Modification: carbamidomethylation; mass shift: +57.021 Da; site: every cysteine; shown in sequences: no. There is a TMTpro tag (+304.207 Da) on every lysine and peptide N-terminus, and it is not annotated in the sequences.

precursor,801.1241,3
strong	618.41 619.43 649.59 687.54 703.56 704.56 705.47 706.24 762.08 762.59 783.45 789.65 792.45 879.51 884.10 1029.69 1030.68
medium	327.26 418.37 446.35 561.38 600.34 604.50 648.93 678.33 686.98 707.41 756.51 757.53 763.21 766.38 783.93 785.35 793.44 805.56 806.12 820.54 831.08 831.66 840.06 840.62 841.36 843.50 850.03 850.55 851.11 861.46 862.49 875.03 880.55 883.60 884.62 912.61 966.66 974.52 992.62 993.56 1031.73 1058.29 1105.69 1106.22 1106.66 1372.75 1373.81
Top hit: ISVVPTQPGLLLSSSGDGTLR (99%)
Modifications: only the fixed ones; Molecular formula: C99[13C]7H182N26[15N]2O34; Calculated monoisotopic mass: 2400.3549 Da; Intensity explained: 54%; Bond coverage: 12 of 20; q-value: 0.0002; Protein match: tRNA (guanine-N(7)-)-methyltransferase non-catalytic subunit WDR4 (WDR4, P57081); Species: Homo sapiens
Marked peaks: b1 418.37, y4 446.35, y5 561.38, b3 604.50, y6 618.41, y6 M+1 619.43, b10²⁺ 648.93, y14²⁺ 686.98, b4 703.56, b4 M+1 704.56, y7 705.47, b12²⁺ 762.08, y8 792.45, y8 M+1 793.44, b13²⁺ 805.56, b14-H2O²⁺ 840.06, y17²⁺ 850.03, y9-H2O 861.46, y9 879.51, y9 M+1 880.55, b6-H2O or b15-H2O²⁺ 883.60, y10-H2O 974.52, y10 992.62, b7 1029.69, b7 M+1 1030.68, y11 1105.69, y14 1372.75

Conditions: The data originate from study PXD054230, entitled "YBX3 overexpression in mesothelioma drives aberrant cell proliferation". Taxon: Homo sapiens. Conditions of this sample: material: cultured cells; extract: OOPS interface (RNA-bound proteins); mixed conditions: mesothelioma patient-derived cell lines 7T, 8T, 13T and healthy primary control cells. enzyme=trypsin. Spectra from Orbitrap Fusion Lumos, fragmentation method CID. Fragment tolerance: 0.5 m/z.